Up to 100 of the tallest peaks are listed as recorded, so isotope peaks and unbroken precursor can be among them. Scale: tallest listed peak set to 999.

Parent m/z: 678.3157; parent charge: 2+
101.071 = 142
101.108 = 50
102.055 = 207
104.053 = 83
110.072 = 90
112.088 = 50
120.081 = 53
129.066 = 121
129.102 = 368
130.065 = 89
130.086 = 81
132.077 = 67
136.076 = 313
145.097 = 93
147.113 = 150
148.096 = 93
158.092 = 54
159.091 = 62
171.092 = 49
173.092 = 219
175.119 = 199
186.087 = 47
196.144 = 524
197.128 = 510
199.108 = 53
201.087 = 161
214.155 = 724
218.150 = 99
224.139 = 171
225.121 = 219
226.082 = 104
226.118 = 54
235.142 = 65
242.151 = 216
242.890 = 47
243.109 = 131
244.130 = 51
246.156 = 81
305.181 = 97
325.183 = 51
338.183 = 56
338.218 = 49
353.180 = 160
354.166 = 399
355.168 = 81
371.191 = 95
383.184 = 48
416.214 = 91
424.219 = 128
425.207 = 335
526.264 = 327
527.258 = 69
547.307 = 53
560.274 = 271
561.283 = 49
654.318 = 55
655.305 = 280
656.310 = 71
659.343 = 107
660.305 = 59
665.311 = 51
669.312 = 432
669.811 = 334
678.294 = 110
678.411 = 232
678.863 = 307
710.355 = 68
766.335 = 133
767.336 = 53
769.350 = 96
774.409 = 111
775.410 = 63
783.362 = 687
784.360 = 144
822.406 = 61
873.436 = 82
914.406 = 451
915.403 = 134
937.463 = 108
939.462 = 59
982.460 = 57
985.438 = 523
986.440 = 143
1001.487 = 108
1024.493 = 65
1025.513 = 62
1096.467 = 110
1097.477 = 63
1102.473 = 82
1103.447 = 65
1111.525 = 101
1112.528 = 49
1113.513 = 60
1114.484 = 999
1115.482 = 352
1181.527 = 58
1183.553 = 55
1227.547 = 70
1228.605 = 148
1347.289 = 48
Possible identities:
#1 QIEAMQETSYR, 0.99
Modified residues: none | Chemical formula: C56H90N16O21S | Calculated mass: 1354.6187 Da | Error: -1.4 ppm | Intensity explained: 59% | Bond coverage: 9 of 10 | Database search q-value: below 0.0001 | Neutral mass: 1354.617 Da
Identified fragments: 101.07 a_1, 102.06 immonium E, 104.05 immonium M, 112.09 immonium R-17, 136.08 immonium Y, 158.09 y_1-17, 173.09 int EA-28, 175.12 y_1, 201.09 int EA, 214.16 a_2, 224.14 b_2-18, 225.12 b_2-17, 242.15 b_2, 338.18 y_2, 353.18 b_3-18, 354.17 b_3-17, 355.17 b_3-17 iso1, 371.19 b_3, 383.18 y_6-18^2, 424.22 b_4-18, 425.21 y_3, 526.26 y_4, 655.31 y_5, 656.31 y_5 iso1, 669.31 precursor-18^2, 669.81 precursor-18^2 iso1, 766.34 y_6-17, 767.34 y_6-17 iso1, 783.36 y_6, 784.36 y_6 iso1, 914.41 y_7, 915.40 y_7 iso1, 985.44 y_8, 986.44 y_8 iso1, 1096.47 y_9-18, 1097.48 y_9-18 iso1, 1114.48 y_9, 1115.48 y_9 iso1, 1181.53 b_10

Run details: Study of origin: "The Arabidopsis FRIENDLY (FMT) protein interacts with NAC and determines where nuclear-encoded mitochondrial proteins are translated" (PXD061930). This one is from Arabidopsis thaliana. The sample: material: seedlings; time: 8 days growth, 6 h biotin labelling; medium: liquid medium; extract: streptavidin-purified biotinylated proteins, on-bead trypsin digest. Protein cleavage by trypsin. The mass spectrometer used for acquisition was Q Exactive Plus.